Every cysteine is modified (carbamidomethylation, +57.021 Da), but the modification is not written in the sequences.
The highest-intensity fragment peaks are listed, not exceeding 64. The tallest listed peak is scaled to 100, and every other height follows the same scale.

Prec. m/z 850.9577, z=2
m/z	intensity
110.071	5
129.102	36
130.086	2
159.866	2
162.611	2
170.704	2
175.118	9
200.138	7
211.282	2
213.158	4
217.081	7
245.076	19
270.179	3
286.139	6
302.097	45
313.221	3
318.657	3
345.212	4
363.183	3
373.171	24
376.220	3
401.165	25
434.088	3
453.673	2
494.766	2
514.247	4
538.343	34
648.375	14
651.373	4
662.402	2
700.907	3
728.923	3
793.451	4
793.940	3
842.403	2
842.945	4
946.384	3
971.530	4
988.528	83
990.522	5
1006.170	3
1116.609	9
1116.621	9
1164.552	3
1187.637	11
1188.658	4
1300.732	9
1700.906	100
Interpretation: DEGVLAKPTHDHIIR (confidence 99%)
Molecular formula: C74H121N23O23
Calculated mass: 1699.9006 Da
Mass error: +0.2 ppm
Bond coverage: 8 of 14
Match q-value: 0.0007
Protein match: Ornithine aminotransferase (DASC09_019330, A0AAV5QID6)
Precursor neutral mass: 1699.901 Da
Assignments: y1 175.118; y4 538.343; y8 988.528; y8²⁺ 494.766; y9 1116.621; y11 1300.732; y13²⁺ 728.923; b2 245.076; b3 302.097; b4 401.165; b5 514.247; a2 217.081; a4 373.171; parent 1700.906; int(AK) 200.138; int(VL) 213.158; int(GVL) 270.179; int(EGV) 286.139; int(LAK) 313.221; imm H 110.071

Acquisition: The sample is from Saccharomycopsis capsularis. The sample: strain: CBS5638; material: cells; time: 3 days (vegetative growth); medium: YPD agar. For digestion, trypsin was used. The experiment used Q Exactive as its mass spectrometer. Multiply charged fragments may be listed at their singly charged m/z, since the data were charge-deconvoluted.